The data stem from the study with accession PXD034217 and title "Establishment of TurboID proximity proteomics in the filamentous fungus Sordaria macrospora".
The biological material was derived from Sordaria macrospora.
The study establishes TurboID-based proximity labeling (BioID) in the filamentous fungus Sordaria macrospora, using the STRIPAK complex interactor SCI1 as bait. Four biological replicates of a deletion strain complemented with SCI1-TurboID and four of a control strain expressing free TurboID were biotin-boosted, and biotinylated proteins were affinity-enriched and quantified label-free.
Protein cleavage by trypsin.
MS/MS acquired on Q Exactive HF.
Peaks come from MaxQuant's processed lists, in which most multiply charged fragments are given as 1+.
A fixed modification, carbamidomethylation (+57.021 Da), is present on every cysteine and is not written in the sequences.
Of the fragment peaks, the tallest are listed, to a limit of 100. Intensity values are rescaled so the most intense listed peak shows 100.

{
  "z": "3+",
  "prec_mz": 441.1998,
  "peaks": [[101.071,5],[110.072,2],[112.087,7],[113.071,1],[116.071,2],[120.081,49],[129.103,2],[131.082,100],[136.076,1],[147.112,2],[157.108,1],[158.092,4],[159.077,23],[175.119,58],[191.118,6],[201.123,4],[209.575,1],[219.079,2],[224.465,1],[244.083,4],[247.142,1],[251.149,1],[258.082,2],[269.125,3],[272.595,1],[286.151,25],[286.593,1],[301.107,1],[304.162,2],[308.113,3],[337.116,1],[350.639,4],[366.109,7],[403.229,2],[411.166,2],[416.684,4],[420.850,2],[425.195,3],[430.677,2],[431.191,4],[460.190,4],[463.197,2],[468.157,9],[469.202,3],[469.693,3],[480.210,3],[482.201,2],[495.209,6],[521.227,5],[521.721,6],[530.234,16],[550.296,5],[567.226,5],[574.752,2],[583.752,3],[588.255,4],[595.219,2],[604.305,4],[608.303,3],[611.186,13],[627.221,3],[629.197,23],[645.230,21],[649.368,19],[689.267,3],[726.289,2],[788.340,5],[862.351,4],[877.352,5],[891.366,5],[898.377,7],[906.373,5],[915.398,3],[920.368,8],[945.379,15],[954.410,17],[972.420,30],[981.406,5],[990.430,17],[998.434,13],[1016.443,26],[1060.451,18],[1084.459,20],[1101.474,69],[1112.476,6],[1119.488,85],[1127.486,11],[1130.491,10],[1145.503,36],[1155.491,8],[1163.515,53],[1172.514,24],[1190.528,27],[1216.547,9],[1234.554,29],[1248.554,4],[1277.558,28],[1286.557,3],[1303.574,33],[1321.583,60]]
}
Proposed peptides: unknown